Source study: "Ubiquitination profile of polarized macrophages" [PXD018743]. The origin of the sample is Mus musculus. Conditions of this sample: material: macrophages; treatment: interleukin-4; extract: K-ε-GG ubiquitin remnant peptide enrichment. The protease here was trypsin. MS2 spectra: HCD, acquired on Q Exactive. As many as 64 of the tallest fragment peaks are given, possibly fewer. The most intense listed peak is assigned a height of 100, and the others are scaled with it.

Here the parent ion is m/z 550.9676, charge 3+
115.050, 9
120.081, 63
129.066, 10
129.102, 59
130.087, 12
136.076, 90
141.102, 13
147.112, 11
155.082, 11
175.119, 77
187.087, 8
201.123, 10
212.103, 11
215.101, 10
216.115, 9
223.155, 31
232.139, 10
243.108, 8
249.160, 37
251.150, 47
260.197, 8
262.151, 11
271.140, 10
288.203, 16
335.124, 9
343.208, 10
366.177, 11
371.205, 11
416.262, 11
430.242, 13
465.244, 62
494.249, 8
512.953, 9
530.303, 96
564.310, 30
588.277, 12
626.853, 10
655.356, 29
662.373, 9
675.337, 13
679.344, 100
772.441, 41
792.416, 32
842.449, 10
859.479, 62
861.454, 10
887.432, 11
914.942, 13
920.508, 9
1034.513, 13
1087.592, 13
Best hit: HLDVVDLSK(+114.04)NQIR, probability 99%
PTMs: a diglycine remnant of ubiquitin on K9
Monoisotopic mass: 1649.8849 Da
Precursor error: -2.4 ppm
Matched intensity: 56%
Protein match: Leucine-rich repeat-containing protein 57 (Lrrc57, Q9D1G5)
Residues: 132-144
Protein's organism: Mus musculus
Order not shown by the fragments: H1-L2
Fragment annotation: 175.12: y_1; 201.12: LS internal; 215.10: DV internal; 223.16: a_2; 243.11: NQ internal; 251.15: b_2; 288.20: y_2; 366.18: b_3; 416.26: y_3; 430.24: y_6^2; 465.24: b_4; 530.30: y_4; 564.31: b_5; 679.34: b_6; 772.44: y_5; 792.42: b_7; 842.45: y_6-NH3; 859.48: y_6; 861.45: b_8-H2O; 1087.59: y_8